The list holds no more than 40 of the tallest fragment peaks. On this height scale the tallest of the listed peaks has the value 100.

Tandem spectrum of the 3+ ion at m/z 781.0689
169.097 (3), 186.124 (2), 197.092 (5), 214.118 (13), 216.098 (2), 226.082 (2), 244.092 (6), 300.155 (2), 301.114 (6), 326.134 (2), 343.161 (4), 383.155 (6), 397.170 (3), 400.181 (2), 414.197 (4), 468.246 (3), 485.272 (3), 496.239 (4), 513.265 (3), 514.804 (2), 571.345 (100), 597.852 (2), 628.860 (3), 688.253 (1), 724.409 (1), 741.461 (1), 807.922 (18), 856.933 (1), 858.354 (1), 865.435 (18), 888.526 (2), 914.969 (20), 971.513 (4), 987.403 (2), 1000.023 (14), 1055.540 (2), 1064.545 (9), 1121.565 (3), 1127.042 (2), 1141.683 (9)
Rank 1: VNEGLVDGWDDPRFPTVRGVL (confidence 0.99)
Modified residues: none
Chemical formula: C105H161N29O32
Calculated mass: 2340.1862 Da
Error: -0.6 ppm
Explained intensity: 92%
Bonds covered: 11 of 20
Protein match: Bifunctional glutamate/proline--tRNA ligase (EPRS1, P07814)
Residues: 442-462
Protein's organism: Homo sapiens
Measured neutral mass: 2340.185 Da
Order not fixed by the main ion series: G8-D10, P12-R13, P15-L21
Peak labels:
741.461 → y(7)
888.526 → y(8)
1141.683 → y(10)
571.345 → y(10)++
628.860 → y(11)++
807.922 → y(14)++
865.435 → y(15)++
914.969 → y(16)++
971.513 → y(17)++
1000.023 → y(18)++
1064.545 → y(19)++
1121.565 → y(20)++
214.118 → b(2)
343.161 → b(3)
400.181 → b(4)
513.265 → b(5)
1055.540 → y(19)-H2O++
197.092 → b(2)-NH3
326.134 → b(3)-NH3
383.155 → b(4)-NH3
496.239 → b(5)-NH3
186.124 → a(2)
485.272 → a(5)
216.098 → NE-CO internal
226.082 → NE-H2O internal
244.092 → NE internal
300.155 → EGL internal
301.114 → NEG internal
414.197 → NEGL internal

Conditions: Sampled organism(s): Homo sapiens. The study asks whether arginines in the RG-rich regions of the human RNA-binding protein PRRC2B are methylated. HA-tagged PRRC2B was immunoprecipitated from transfected HEK 293T cells, digested with chymotrypsin and analysed by LC-MS/MS to map methylated arginines. Anti-HA immunoprecipitation from HEK 293T cells; S-trap digestion with chymotrypsin, reduction and alkylation, Oasis HLB cleanup; nanoAcquity nanoLC on Q Exactive Plus, DDA Top10; Proteome Discoverer search for arginine methylation. The proteins were cleaved with chymotrypsin. Fragmentation was done with HCD.